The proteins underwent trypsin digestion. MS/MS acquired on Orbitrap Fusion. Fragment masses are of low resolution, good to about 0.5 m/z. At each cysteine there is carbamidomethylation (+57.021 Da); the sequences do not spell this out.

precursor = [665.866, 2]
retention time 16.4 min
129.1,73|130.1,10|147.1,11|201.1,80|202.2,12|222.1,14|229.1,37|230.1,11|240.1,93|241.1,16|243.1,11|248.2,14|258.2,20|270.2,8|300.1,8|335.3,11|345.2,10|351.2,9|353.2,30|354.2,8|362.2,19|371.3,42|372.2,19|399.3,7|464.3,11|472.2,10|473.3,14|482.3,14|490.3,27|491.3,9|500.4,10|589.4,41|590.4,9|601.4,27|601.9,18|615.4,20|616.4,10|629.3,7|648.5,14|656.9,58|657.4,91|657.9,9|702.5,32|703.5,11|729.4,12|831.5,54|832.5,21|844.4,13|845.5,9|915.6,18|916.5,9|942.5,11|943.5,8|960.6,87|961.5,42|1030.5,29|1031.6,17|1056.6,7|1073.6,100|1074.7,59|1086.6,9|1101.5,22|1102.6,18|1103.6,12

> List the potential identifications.
1) EKLEELVQNTK | firm

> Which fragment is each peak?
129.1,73 y1-H2O|130.1,10 ?|147.1,11 y1|201.1,80 ?|202.2,12 ?|222.1,14 ?|229.1,37 ?|230.1,11 ?|240.1,93 b2-H2O|241.1,16 ?|243.1,11 ?|248.2,14 y2|258.2,20 b2|270.2,8 ?|300.1,8 ?|335.3,11 ?|345.2,10 y3-NH3|351.2,9 ?|353.2,30 b3-H2O|354.2,8 ?|362.2,19 y3|371.3,42 b3|372.2,19 ?|399.3,7 ?|464.3,11 ?|472.2,10 ?|473.3,14 y4-NH3|482.3,14 b4-H2O|490.3,27 y4|491.3,9 y4 iso1|500.4,10 b4|589.4,41 y5|590.4,9 y5 iso1|601.4,27 y10^2+ or a5|601.9,18 ?|615.4,20 ?|616.4,10 ?|629.3,7 b5|648.5,14 ?|656.9,58 parent-H2O^2+|657.4,91 ?|657.9,9 ?|702.5,32 y6|703.5,11 y6 iso1|729.4,12 ?|831.5,54 y7|832.5,21 y7 iso1|844.4,13 ?|845.5,9 ?|915.6,18 ?|916.5,9 ?|942.5,11 y8-H2O|943.5,8 ?|960.6,87 y8|961.5,42 y8 iso1|1030.5,29 ?|1031.6,17 ?|1056.6,7 y9-NH3|1073.6,100 y9|1074.7,59 y9 iso1|1086.6,9 ?|1101.5,22 ?|1102.6,18 ?|1103.6,12 ?

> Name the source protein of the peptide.
Malate dehydrogenase (mdh, A9A450), residues 198 to 208.